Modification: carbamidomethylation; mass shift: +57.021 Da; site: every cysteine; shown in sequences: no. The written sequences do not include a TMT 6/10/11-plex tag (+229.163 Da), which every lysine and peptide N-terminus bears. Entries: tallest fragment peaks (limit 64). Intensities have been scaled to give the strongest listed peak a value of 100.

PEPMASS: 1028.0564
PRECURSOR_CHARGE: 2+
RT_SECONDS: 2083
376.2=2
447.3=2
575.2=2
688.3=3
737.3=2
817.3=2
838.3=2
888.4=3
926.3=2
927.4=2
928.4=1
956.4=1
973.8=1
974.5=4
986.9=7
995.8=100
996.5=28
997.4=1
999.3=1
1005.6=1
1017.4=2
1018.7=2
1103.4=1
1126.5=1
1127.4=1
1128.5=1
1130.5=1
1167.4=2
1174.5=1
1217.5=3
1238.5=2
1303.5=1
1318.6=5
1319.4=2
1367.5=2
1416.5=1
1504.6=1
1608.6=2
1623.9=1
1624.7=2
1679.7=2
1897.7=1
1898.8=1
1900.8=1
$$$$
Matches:
1) SSM[Oxidation]SVTSLEAELQAK, 99%
Calculated mass: 2054.0971 Da | Bonds covered: 8 of 14 | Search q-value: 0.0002 | Taxon: Homo sapiens | Stretches of unproven order: S1-V5, S7-L8, Q13-A14
Peak labels: y3 at 575.2, y4 at 688.3, y5 at 817.3, y6 at 888.4, y7 at 1017.4, y9 at 1217.5, y10 at 1318.6, b5 at 737.3, b6 at 838.3, b9 at 1167.4, b10 at 1238.5, b14 at 1679.7, y10 13C at 1319.4

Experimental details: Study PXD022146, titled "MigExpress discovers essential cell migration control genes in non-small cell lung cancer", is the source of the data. The analysed material came from Homo sapiens. Proteomes of 54 non-small cell lung cancer cell lines, classed by measured migration speed, were profiled to find genes whose expression differs between fast- and slow-migrating cells. Cell lines were multiplexed with TMT10plex together with a pooled reference, and each plex was fractionated before LC-MS. Recorded for this sample: material: cultured cells (cell lysate); medium: RPMI with 10% FBS. The proteins were cleaved with trypsin. Precursors were fragmented using CID; instrument: Orbitrap Fusion Lumos. MS2 resolution: low (0.5 m/z tolerance).